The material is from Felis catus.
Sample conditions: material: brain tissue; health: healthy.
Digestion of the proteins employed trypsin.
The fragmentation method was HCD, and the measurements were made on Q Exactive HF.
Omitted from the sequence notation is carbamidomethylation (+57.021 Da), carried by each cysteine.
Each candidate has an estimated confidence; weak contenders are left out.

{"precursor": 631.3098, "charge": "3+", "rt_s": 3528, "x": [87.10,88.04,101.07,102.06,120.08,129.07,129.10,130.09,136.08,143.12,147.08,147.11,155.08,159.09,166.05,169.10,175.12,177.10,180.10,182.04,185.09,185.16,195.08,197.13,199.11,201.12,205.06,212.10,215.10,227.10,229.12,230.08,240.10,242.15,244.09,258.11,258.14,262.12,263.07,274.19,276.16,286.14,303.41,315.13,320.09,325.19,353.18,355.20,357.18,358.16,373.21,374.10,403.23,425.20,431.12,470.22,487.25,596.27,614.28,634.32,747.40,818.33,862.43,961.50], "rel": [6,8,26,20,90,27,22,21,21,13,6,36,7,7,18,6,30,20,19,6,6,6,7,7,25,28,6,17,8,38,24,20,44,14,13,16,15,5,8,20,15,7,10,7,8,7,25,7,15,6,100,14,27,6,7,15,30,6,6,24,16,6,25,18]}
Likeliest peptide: EQLQDM(ox)GLVDLFNPEK (prob. 0.99)
Modified residues: oxidation on M6
Monoisotopic mass: 1890.9033 Da
Precursor error: +2.2 ppm
From protein: Serpin family C member 1 (SERPINC1, A0ABI7WBG2)
Protein positions: 410-425
Protein's organism: Felis catus
Precursor neutral mass: 1890.908 Da
Peak identities:
88.04 → immonium D
101.07 → immonium Q
102.06 → a1
120.08 → immonium F
129.10 → y1-H2O
130.09 → y1-NH3
147.11 → y1
199.11 → int(PE-CO)
201.12 → int(DL-CO)
205.06 → int(M(ox)G)
212.10 → int(NP)
215.10 → int(VD)
227.10 → int(PE)
229.12 → int(DL)
240.10 → b2-H2O
242.15 → int(QL)
244.09 → int(QD)
258.11 → b2
258.14 → y2-H2O
262.12 → int(FN)
263.07 → int(DM(ox))
276.16 → y2
320.09 → int(DM(ox)G)
353.18 → b3-H2O
355.20 → y3-H2O
357.18 → int(LQD)
373.21 → y3
470.22 → y4-NH3
487.25 → y4
596.27 → b5-H2O
614.28 → b5
634.32 → y5
747.40 → y6
818.33 → b7
862.43 → y7
961.50 → y8